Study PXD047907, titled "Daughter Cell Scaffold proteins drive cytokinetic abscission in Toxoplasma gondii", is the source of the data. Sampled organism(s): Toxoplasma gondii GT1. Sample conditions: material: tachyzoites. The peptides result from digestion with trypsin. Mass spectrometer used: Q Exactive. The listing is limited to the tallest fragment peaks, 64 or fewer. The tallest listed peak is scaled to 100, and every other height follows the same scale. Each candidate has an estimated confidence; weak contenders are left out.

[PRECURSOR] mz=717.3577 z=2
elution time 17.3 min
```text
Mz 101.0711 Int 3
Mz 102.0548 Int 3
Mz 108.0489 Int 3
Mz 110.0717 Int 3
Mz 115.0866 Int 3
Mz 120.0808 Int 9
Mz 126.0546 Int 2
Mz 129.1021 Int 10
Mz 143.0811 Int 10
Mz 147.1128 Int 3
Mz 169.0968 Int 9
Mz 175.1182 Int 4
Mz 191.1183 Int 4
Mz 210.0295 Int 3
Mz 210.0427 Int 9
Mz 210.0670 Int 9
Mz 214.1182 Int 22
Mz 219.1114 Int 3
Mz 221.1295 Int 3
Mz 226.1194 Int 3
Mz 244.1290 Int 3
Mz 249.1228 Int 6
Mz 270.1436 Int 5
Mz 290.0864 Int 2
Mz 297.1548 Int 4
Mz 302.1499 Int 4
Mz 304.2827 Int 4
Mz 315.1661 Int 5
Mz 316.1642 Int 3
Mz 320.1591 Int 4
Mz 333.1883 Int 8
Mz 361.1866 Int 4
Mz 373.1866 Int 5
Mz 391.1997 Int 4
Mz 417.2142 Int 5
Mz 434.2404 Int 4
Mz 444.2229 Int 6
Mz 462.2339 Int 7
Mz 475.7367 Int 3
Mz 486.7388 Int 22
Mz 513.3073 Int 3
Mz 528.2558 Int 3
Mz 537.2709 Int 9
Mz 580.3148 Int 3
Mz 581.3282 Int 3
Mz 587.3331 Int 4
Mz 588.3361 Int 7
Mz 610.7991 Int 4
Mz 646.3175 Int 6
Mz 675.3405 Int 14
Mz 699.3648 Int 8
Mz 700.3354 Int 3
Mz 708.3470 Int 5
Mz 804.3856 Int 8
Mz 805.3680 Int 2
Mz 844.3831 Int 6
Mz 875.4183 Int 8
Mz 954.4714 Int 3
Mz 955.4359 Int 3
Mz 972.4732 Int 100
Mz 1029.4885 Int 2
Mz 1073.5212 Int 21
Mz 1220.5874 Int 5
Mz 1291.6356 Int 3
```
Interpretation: AAAFTPAEGGEREK (99%)
Modified residues: none; Monoisotopic mass: 1432.6947 Da; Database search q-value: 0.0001; Protein match: Deoxyuridine 5'-triphosphate nucleotidohydrolase (TGGT1_233140, S7WJC8); Organism: Toxoplasma gondii; Measured neutral mass: 1432.701 Da; Residues whose order the peaks leave open: G9-E13
Assignments:
```text
Mz 101.0711 Int 3 ?
Mz 102.0548 Int 3 Imm-E
Mz 108.0489 Int 3 ?
Mz 110.0717 Int 3 ?
Mz 115.0866 Int 3 a2
Mz 120.0808 Int 9 Imm-F
Mz 126.0546 Int 2 ?
Mz 129.1021 Int 10 y1-H2O
Mz 143.0811 Int 10 b2
Mz 147.1128 Int 3 y1
Mz 169.0968 Int 9 internal PA
Mz 175.1182 Int 4 ?
Mz 191.1183 Int 4 internal AF-CO
Mz 210.0295 Int 3 ?
Mz 210.0427 Int 9 ?
Mz 210.0670 Int 9 ?
Mz 214.1182 Int 22 b3
Mz 219.1114 Int 3 internal AF
Mz 221.1295 Int 3 internal FT-CO
Mz 226.1194 Int 3 ?
Mz 244.1290 Int 3 ?
Mz 249.1228 Int 6 internal FT
Mz 270.1436 Int 5 internal TPA
Mz 290.0864 Int 2 ?
Mz 297.1548 Int 4 ?
Mz 302.1499 Int 4 internal AFT-H2O
Mz 304.2827 Int 4 ?
Mz 315.1661 Int 5 ?
Mz 316.1642 Int 3 ?
Mz 320.1591 Int 4 internal AFT
Mz 333.1883 Int 8 ?
Mz 361.1866 Int 4 b4
Mz 373.1866 Int 5 ?
Mz 391.1997 Int 4 internal AAFT
Mz 417.2142 Int 5 internal AFTP
Mz 434.2404 Int 4 a5
Mz 444.2229 Int 6 b5-H2O
Mz 462.2339 Int 7 b5
Mz 475.7367 Int 3 ?
Mz 486.7388 Int 22 y9++
Mz 513.3073 Int 3 ?
Mz 528.2558 Int 3 y10-H2O++
Mz 537.2709 Int 9 ?
Mz 580.3148 Int 3 ?
Mz 581.3282 Int 3 ?
Mz 587.3331 Int 4 ?
Mz 588.3361 Int 7 ?
Mz 610.7991 Int 4 y11++
Mz 646.3175 Int 6 y12++
Mz 675.3405 Int 14 y6
Mz 699.3648 Int 8 ?
Mz 700.3354 Int 3 ?
Mz 708.3470 Int 5 precursor-H2O++
Mz 804.3856 Int 8 y7
Mz 805.3680 Int 2 ?
Mz 844.3831 Int 6 ?
Mz 875.4183 Int 8 y8
Mz 954.4714 Int 3 y9-H2O
Mz 955.4359 Int 3 ?
Mz 972.4732 Int 100 y9
Mz 1029.4885 Int 2 ?
Mz 1073.5212 Int 21 y10
Mz 1220.5874 Int 5 y11
Mz 1291.6356 Int 3 y12
```